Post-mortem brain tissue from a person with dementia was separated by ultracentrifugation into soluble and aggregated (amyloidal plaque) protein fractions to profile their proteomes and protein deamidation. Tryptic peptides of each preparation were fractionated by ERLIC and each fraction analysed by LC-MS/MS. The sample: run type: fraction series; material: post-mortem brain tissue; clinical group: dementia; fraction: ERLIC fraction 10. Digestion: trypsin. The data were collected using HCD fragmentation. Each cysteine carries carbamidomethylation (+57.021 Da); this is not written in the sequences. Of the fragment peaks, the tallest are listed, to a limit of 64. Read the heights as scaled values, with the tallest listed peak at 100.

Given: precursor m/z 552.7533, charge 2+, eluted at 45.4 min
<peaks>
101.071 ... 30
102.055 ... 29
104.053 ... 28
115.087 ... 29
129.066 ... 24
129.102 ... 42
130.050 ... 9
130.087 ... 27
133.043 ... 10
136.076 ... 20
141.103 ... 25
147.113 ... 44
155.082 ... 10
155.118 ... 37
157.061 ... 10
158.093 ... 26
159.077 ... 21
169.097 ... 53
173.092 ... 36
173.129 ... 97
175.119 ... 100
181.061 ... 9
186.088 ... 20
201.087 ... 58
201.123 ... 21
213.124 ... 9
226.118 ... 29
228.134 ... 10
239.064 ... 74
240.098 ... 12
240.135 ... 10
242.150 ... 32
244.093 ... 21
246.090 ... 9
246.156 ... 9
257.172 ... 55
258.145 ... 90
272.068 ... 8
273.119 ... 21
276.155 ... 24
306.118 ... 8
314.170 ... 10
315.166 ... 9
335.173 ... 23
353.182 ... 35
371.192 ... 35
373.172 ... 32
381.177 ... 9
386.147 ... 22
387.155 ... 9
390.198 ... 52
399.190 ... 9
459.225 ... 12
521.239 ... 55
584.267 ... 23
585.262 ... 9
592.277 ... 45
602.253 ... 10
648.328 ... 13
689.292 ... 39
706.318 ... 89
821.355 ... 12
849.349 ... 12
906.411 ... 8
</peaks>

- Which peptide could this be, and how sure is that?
  (pyro)-QSSINAMNEK (confidence 0.99)

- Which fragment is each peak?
  147.113 [y1+]; 276.155 [y2+]; 390.198 [y3+]; 521.239 [y4+]; 592.277 [y5+]; 706.318 [y6+]; 399.190 [b4+]; 584.267 [b6+]; 129.102 [y1-H2O+]; 130.087 [y1-NH3+]; 258.145 [y2-H2O+]; 373.172 [y3-NH3+]; 689.292 [y6-NH3+]; 181.061 [b2-H2O+]; 381.177 [b4-H2O+]; 371.192 [a4+]; 315.166 [internal SIN]; 101.071 [imm Q]; 102.055 [imm E]; 104.053 [imm M]